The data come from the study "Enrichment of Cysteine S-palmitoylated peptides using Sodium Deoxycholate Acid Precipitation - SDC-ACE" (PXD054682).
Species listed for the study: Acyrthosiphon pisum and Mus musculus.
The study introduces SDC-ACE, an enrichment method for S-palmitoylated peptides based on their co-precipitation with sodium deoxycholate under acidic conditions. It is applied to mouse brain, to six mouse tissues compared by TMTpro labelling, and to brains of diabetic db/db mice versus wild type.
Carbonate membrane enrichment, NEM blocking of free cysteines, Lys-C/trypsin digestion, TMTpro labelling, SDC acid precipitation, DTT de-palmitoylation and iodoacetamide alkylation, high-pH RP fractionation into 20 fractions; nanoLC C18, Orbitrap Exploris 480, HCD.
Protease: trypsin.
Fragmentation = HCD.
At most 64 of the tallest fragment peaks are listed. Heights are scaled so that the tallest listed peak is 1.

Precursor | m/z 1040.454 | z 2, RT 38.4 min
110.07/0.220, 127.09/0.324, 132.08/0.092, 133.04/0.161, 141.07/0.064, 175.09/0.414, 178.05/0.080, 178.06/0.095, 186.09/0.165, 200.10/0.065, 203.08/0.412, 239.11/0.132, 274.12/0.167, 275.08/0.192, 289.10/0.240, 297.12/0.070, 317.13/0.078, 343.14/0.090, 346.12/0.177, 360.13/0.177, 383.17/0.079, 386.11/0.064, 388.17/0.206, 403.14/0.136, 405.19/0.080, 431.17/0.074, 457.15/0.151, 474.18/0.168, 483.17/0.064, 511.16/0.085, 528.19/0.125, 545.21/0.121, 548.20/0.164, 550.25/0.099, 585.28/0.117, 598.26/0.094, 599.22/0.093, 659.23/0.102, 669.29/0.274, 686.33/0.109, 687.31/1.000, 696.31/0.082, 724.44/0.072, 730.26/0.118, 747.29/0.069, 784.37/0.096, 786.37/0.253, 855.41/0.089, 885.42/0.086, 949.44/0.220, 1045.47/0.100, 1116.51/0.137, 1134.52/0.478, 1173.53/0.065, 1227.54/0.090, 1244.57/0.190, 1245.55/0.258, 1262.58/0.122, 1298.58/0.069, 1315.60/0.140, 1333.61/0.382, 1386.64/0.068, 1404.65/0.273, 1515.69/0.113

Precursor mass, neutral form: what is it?
2078.893 Da, the result of (m/z minus 1.00728) times 2.

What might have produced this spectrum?
#1 AMANC(cam)QAAQGQYVHTGSSGAA (prob. 0.99)

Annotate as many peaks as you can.
immonium H (110.07), immonium C(cam) (133.04), a2 (175.09), int. AN (186.09), y3-H2O (200.10), b2 (203.08), int. HT (239.11), b3 (274.12), int. NC(cam) (275.08), int. C(cam)Q (289.10), int. MAN (317.13), int. ANC(cam) (346.12), int. C(cam)QA (360.13), int. HTGS (383.17), b4 (388.17), int. NC(cam)Q (403.14), int. C(cam)QAA (431.17), int. ANC(cam)Q (474.18), b5 (548.20), y7 (550.25), b6-NH3 (659.23), y8-H2O (669.29), y8 (687.31), b7-NH3 (730.26), b7 (747.29), y9 (786.37), y10 (949.44), y12-H2O (1116.51), y12 (1134.52), y13-H2O (1244.57), y13-NH3 (1245.55), y13 (1262.58), y14-H2O (1315.60), y14 (1333.61), y15-H2O (1386.64), y15 (1404.65), y16-NH3 (1515.69)

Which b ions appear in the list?
b2, b3, b4, b5 and b7.